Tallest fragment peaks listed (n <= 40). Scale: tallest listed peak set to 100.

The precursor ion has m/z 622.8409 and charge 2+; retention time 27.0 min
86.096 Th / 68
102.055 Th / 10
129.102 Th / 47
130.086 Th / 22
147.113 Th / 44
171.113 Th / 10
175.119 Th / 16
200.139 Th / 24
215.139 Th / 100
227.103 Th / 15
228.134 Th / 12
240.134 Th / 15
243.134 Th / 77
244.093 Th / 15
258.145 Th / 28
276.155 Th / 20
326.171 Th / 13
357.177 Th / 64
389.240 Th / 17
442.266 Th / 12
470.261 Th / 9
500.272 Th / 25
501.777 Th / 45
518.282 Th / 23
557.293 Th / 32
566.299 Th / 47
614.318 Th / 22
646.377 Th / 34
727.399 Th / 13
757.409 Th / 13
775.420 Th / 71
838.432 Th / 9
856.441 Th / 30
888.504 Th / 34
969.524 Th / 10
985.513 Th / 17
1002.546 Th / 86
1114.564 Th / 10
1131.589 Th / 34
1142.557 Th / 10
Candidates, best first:
  IENIEKEIEK (confidence 0.50)
  IENIEKELEK (confidence 0.50)
Leucine and isoleucine cannot be told apart here.
Precursor neutral mass: 1243.667 Da
What each peak is (first sequence):
86.096 Th / 68 <immonium L/I>
102.055 Th / 10 <immonium E>
129.102 Th / 47 <y1-H2O>
130.086 Th / 22 <y1-NH3>
147.113 Th / 44 <y1>
171.113 Th / 10 <?>
175.119 Th / 16 <?>
200.139 Th / 24 <internal NI-CO>
215.139 Th / 100 <a2>
227.103 Th / 15 <?>
228.134 Th / 12 <internal NI>
240.134 Th / 15 <?>
243.134 Th / 77 <b2>
244.093 Th / 15 <internal EN>
258.145 Th / 28 <y2-H2O>
276.155 Th / 20 <y2>
326.171 Th / 13 <?>
357.177 Th / 64 <b3>
389.240 Th / 17 <y3>
442.266 Th / 12 <a4>
470.261 Th / 9 <b4>
500.272 Th / 25 <y4-H2O>
501.777 Th / 45 <y8++>
518.282 Th / 23 <y4>
557.293 Th / 32 <y9-H2O++>
566.299 Th / 47 <y9++>
614.318 Th / 22 <?>
646.377 Th / 34 <y5>
727.399 Th / 13 <b6>
757.409 Th / 13 <y6-H2O>
775.420 Th / 71 <y6>
838.432 Th / 9 <b7-H2O>
856.441 Th / 30 <b7>
888.504 Th / 34 <y7>
969.524 Th / 10 <b8>
985.513 Th / 17 <y8-NH3>
1002.546 Th / 86 <y8>
1114.564 Th / 10 <y9-NH3>
1131.589 Th / 34 <y9>
1142.557 Th / 10 <?>

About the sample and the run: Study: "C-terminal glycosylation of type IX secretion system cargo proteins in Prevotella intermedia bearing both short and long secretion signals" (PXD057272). Material from Prevotella intermedia ATCC 25611 = DSM 20706 was analysed. Sample details: strain: ATCC 25611; medium: brain-heart infusion and tryptic soy broth with hemin, vitamin K and cysteine; time: 24 h growth. The digestion used trypsin. The measurements were made on Orbitrap Fusion Lumos.